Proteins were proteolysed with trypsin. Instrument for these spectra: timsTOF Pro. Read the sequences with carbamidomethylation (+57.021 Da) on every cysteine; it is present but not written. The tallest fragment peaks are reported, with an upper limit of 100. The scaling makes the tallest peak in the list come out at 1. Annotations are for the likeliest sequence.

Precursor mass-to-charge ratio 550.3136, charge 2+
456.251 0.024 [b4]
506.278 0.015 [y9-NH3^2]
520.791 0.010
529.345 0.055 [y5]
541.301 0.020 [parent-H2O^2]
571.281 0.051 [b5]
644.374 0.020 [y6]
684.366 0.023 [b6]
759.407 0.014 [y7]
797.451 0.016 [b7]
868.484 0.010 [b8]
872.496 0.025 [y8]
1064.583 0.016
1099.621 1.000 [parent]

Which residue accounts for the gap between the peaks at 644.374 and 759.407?
gap=115.033; residue=aspartate (D); residue mass=115.027

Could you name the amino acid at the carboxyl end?
Arginine, symbol R.

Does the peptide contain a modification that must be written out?
No.

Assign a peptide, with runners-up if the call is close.
ARLDDLLAGR
Probability correct: 0.99
Next best: nothing close

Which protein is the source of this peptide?
FkbM methyltransferase family protein (CCNA_01165, A0A0H3C7G3), residues 117 to 126.

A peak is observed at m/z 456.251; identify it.
Peak m/z 456.251 -> b4: the first 4 residues (ARLD), charge 1+.